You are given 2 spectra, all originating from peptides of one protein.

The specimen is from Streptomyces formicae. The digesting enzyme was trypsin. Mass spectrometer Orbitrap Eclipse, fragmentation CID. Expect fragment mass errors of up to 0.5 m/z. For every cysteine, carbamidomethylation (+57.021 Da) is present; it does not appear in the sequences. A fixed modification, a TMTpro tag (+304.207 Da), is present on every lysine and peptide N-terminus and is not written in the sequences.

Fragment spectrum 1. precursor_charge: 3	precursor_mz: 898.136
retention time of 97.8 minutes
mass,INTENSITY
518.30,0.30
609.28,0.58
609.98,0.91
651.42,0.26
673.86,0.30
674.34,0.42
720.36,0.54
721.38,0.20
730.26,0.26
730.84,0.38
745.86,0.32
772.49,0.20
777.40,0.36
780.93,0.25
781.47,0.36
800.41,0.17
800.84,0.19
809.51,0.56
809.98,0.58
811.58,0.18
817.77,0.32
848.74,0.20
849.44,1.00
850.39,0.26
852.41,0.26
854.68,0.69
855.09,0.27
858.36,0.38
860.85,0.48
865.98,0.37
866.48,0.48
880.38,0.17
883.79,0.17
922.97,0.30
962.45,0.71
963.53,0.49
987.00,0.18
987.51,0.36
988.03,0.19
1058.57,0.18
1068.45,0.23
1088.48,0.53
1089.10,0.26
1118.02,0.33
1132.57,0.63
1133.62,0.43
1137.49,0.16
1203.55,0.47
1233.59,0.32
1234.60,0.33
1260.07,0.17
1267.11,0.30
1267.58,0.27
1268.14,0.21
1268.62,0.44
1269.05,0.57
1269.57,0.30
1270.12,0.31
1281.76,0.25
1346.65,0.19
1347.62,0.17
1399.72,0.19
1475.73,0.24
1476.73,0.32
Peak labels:
518.30 → y4
720.36 → y6
849.44 → y7
962.45 → y8
1132.57 → y10
1233.59 → y11
1475.73 → y13
852.41 → y15++
1137.49 → y20++
730.84 → b10++
780.93 → b11++
809.51 → b12++
865.98 → b13++
922.97 → b14++
987.51 → b15++
1088.48 → b17++
1203.55 → b19++
1260.07 → b20++
1058.57 → y9-NH3
800.41 → b12-H2O++
673.86 → y12++ or b9++
1346.65 → b9 or y12
721.38 → y6 isotope
850.39 → y7 isotope
963.53 → y8 isotope
1133.62 → y10 isotope
Interpretation: DRLNGEIDELTGILESDTELR (0.99)

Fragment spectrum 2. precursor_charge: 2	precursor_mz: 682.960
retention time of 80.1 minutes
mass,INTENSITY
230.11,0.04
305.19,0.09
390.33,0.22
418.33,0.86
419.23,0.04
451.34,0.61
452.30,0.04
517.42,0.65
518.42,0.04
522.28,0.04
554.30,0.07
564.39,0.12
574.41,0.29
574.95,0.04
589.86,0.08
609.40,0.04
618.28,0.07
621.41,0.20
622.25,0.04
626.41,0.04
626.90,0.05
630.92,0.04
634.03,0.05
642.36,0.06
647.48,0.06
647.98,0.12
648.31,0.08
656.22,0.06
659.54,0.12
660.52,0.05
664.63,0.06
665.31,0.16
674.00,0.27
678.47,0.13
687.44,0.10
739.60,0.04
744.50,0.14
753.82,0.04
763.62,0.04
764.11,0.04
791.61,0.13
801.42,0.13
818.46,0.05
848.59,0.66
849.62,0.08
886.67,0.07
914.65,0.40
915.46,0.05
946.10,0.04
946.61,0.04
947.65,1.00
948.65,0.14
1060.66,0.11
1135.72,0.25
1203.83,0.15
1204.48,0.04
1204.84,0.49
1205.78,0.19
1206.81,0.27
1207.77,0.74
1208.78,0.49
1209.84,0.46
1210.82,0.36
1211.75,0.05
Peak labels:
451.34 → y1
564.39 → y2
621.41 → y3
678.47 → y4
791.61 → y5
848.59 → y6
947.65 → y7
418.33 → b1
517.42 → b2
574.41 → b3
687.44 → b4
744.50 → b5
801.42 → b6
914.65 → b7
390.33 → a1
659.54 → a4
886.67 → a7
674.00 → precursor-H2O++
419.23 → b1 isotope
452.30 → y1 isotope
518.42 → b2 isotope
622.25 → y3 isotope
849.62 → y6 isotope
915.46 → b7 isotope
948.65 → y7 isotope
Interpretation: IVGLGGIK (0.99)

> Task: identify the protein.
DNA topoisomerase (ATP-hydrolyzing) (KY5_5972c, A0A291QGQ2).

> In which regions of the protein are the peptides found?
IVGLGGIK (235-242), DRLNGEIDELTGILESDTELR (457-477).

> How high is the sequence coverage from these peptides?
They account for 29 of the protein's 817 residues (4%).